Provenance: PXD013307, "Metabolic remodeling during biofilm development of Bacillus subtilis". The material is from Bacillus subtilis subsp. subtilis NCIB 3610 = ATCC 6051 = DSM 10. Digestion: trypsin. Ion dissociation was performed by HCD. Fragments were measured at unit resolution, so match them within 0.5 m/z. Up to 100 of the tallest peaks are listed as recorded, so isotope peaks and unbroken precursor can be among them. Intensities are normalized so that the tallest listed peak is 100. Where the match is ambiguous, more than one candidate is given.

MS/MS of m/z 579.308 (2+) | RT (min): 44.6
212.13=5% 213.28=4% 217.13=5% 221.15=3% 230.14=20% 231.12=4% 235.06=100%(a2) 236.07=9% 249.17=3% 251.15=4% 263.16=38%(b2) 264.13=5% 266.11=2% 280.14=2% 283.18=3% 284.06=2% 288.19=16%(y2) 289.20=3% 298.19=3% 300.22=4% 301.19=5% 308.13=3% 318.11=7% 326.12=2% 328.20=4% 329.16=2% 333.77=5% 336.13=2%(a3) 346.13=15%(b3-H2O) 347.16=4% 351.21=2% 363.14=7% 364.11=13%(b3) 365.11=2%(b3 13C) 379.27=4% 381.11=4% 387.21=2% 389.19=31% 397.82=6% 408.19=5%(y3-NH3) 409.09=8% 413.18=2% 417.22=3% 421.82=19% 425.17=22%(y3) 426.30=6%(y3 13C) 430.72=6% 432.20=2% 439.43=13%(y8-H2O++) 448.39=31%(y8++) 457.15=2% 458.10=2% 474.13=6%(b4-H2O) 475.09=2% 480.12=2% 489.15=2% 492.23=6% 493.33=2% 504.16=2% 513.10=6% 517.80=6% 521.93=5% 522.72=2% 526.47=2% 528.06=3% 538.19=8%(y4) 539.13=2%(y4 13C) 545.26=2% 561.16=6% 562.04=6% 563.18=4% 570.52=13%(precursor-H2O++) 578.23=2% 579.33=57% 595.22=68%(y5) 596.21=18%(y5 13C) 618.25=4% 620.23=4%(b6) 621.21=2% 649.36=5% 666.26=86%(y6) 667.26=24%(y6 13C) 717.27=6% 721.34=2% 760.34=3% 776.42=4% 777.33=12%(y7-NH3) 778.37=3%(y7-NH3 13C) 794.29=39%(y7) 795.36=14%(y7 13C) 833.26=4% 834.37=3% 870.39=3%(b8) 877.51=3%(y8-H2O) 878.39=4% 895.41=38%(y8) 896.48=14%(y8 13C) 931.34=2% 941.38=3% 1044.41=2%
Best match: DFTQAGLHLR, probability 99%
Molecular formula: C51H80N16O15
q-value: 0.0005
From protein: Uncharacterized aromatic compound monooxygenase YhjG (yhjG, O07561)
Residues: 348-357
Protein's organism: Bacillus subtilis
Residues the ladder does not order: D1-F2, L9-R10